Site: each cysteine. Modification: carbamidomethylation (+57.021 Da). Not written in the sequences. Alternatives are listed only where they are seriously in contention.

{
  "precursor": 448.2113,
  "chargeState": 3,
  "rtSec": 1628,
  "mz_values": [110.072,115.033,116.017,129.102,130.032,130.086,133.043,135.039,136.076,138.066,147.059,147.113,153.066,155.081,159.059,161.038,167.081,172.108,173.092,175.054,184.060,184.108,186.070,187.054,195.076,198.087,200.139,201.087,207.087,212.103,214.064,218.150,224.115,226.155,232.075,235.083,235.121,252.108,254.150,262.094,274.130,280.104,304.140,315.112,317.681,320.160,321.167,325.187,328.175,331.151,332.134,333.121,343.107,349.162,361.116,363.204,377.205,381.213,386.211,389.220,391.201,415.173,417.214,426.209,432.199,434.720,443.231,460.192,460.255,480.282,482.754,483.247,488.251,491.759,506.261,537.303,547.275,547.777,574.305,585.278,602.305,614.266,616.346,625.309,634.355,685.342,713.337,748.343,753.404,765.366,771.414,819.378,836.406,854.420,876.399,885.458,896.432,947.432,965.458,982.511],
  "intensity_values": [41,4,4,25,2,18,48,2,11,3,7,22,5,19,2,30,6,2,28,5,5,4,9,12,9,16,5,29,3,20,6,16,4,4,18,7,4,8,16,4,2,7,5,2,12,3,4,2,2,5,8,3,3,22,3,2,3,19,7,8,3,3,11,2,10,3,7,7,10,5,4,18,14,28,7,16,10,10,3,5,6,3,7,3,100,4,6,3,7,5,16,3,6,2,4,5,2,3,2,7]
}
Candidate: CAEPNHPGVYAK
Conf.: 99%
Competing matches: none found
Modifications: only the fixed ones; Neutral mass: 1341.612 Da
Explained peaks: 147.11 -> y1, 218.15 -> y2, 381.21 -> y3, 480.28 -> y4, 537.30 -> y5, 634.36 -> y6, 317.68 -> y6++, 771.41 -> y7, 386.21 -> y7++, 885.46 -> y8, 443.23 -> y8++, 982.51 -> y9, 491.76 -> y9++, 328.18 -> y9+++, 232.08 -> b2, 361.12 -> b3, 129.10 -> y1-H2O, 130.09 -> y1-NH3, 200.14 -> y2-H2O, 363.20 -> y3-H2O, 434.72 -> y8-NH3++, 483.25 -> y9-NH3++, 547.28 -> y10-H2O++, 214.06 -> b2-H2O, 343.11 -> b3-H2O, 133.04 -> a1, 333.12 -> a3, 155.08 -> int. PG, 173.09 -> int. AE-CO, 184.11 -> int. PN-CO, 201.09 -> int. AE, 212.10 -> int. PN, 224.12 -> int. NH-CO, 235.12 -> int. HP, 252.11 -> int. NH, 254.15 -> int. PGV, 320.16 -> int. GVY, 349.16 -> int. PNH, 417.21 -> int. PGVY, 488.25 -> int. PGVYA, 602.31 -> int. PNHPGV, 110.07 -> immonium H, 136.08 -> immonium Y, 547.78 -> y10-H2O++ iso1

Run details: This sample is of Homo sapiens origin. Fragmentation | HCD.